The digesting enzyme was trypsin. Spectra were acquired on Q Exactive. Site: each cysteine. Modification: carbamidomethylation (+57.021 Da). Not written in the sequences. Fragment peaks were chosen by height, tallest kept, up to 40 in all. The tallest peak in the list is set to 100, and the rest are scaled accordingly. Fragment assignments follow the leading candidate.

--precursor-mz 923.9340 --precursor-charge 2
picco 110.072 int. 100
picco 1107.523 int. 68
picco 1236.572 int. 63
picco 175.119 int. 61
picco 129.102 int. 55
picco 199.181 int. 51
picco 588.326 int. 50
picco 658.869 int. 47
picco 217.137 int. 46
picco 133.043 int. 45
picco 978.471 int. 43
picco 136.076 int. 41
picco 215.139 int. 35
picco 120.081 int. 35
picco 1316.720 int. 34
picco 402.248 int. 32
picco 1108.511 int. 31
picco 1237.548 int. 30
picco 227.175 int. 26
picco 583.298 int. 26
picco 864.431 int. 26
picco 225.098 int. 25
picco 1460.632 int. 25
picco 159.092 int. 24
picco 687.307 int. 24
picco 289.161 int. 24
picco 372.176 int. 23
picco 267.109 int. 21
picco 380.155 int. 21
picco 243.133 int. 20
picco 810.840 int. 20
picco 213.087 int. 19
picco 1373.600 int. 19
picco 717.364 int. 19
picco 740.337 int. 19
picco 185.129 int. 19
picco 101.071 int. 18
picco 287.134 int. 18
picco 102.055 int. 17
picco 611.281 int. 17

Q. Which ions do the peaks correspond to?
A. 175.119 y1 +R, 289.161 y2 +N, 402.248 y3 +L, 588.326 y4 +W, 717.364 y5 +E, 864.431 y6 +F, 978.471 y7 +N, 1107.523 y8 +E, 1236.572 y9 +E, 1373.600 y10 +H, 687.307 y10^2, 1460.632 y11 +S, 810.840 y12^2 +C, 227.175 b2 +IL, 740.337 b6, 199.181 a2, 225.098 internal SH, 267.109 internal HE, 102.055 imm(E), 110.072 imm(H), 120.081 imm(F), 133.043 imm(C(cam)), 159.092 imm(W)

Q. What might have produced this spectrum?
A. ILCSHEENFEWLNR (very strong)

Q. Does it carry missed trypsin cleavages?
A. No, none.

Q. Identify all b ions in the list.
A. b2 and b6.

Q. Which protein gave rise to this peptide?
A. phenylalanine--tRNA ligase (NCU08888, Q1K6A2), residues 410 to 423.

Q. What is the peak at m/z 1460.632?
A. The m/z 1460.632 peak is y11, meaning the last 11 residues (SHEENFEWLNR), charge 1+.